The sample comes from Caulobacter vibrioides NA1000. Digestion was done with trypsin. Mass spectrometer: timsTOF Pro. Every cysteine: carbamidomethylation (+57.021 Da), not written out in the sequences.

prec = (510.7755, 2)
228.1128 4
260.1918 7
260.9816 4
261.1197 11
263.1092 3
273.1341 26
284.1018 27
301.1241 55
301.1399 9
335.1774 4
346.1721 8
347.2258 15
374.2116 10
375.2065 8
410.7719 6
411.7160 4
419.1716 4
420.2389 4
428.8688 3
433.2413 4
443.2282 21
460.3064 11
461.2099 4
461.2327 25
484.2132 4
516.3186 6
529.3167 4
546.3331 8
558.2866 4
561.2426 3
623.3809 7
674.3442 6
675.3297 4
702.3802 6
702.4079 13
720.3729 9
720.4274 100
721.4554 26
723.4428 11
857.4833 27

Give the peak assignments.
720.43,y6
301.12,b2
857.48,y7
273.13,a2
461.23,PYLS internal
347.23,y3
702.41,y6-H2O
261.12,PY internal
460.31,y4
623.38,y5
260.19,y2
420.24,y7-H2O^2
561.24,b4

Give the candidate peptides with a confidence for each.
YHPYLSLK
Match confidence: 0.99

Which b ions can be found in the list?
b2 and b4.

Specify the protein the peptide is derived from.
2,5-diketo-D-gluconic acid reductase (CCNA_03541, A0A0H3CDD0), residues 164 to 171.

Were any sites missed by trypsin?
Count: 0.

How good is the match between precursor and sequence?
The mass error is -7.4 ppm, as the calculated m/z is 510.7793.